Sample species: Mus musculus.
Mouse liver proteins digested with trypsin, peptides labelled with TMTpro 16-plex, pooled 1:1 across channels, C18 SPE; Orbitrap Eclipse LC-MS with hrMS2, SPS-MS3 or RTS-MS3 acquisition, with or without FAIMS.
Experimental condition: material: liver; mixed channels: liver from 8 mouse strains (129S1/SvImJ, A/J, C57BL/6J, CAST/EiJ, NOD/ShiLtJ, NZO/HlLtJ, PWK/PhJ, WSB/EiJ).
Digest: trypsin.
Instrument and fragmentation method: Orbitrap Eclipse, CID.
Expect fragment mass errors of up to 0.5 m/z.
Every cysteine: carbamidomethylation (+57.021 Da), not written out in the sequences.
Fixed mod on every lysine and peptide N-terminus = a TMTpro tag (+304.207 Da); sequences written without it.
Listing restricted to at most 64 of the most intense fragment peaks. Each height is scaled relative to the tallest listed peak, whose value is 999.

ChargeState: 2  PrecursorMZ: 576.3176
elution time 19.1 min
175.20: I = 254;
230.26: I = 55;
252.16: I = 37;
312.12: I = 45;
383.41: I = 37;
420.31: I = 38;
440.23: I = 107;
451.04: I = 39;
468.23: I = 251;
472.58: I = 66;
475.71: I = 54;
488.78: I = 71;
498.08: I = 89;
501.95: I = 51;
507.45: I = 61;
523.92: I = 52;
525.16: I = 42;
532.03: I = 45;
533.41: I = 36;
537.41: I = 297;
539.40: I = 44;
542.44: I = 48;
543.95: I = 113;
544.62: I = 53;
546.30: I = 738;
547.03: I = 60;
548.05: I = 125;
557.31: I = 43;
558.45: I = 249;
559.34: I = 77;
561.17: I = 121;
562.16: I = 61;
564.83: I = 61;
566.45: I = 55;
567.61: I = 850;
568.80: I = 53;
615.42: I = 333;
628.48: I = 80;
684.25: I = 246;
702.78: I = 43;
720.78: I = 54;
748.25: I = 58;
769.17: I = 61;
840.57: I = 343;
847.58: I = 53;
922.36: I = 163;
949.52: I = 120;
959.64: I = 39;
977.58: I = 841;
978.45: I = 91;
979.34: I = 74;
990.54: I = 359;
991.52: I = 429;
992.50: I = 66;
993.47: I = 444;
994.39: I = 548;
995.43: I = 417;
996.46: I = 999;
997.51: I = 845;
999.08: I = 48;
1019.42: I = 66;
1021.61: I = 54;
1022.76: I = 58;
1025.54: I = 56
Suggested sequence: YFPGAHR - near certain, 99%
Elemental formula: C48[13C]7H79N13[15N]2O12
Theoretical neutral mass: 1150.6208 Da
Mass error: -0.1 ppm
Explained intensity: 34%
Bonds covered: 6 of 6
Observed mass: 1150.621 Da
Stretches of unproven order: none
Fragment ions:
175.20: I = 254 (y1);
230.26: I = 55 (unknown);
252.16: I = 37 (unknown);
312.12: I = 45 (y2);
383.41: I = 37 (y3);
420.31: I = 38 (unknown);
440.23: I = 107 (y4);
451.04: I = 39 (unknown);
468.23: I = 251 (b1);
472.58: I = 66 (unknown);
475.71: I = 54 (unknown);
488.78: I = 71 (unknown);
498.08: I = 89 (unknown);
501.95: I = 51 (unknown);
507.45: I = 61 (unknown);
523.92: I = 52 (unknown);
525.16: I = 42 (unknown);
532.03: I = 45 (unknown);
533.41: I = 36 (unknown);
537.41: I = 297 (y5);
539.40: I = 44 (unknown);
542.44: I = 48 (unknown);
543.95: I = 113 (unknown);
544.62: I = 53 (unknown);
546.30: I = 738 (unknown);
547.03: I = 60 (unknown);
548.05: I = 125 (unknown);
557.31: I = 43 (unknown);
558.45: I = 249 (unknown);
559.34: I = 77 (unknown);
561.17: I = 121 (unknown);
562.16: I = 61 (unknown);
564.83: I = 61 (unknown);
566.45: I = 55 (unknown);
567.61: I = 850 (p-H2O^2);
568.80: I = 53 (unknown);
615.42: I = 333 (b2);
628.48: I = 80 (unknown);
684.25: I = 246 (y6);
702.78: I = 43 (unknown);
720.78: I = 54 (unknown);
748.25: I = 58 (unknown);
769.17: I = 61 (unknown);
840.57: I = 343 (b5);
847.58: I = 53 (unknown);
922.36: I = 163 (unknown);
949.52: I = 120 (a6);
959.64: I = 39 (b6-H2O);
977.58: I = 841 (b6);
978.45: I = 91 (b6+i);
979.34: I = 74 (unknown);
990.54: I = 359 (unknown);
991.52: I = 429 (unknown);
992.50: I = 66 (unknown);
993.47: I = 444 (unknown);
994.39: I = 548 (unknown);
995.43: I = 417 (unknown);
996.46: I = 999 (unknown);
997.51: I = 845 (unknown);
999.08: I = 48 (unknown);
1019.42: I = 66 (unknown);
1021.61: I = 54 (unknown);
1022.76: I = 58 (unknown);
1025.54: I = 56 (unknown)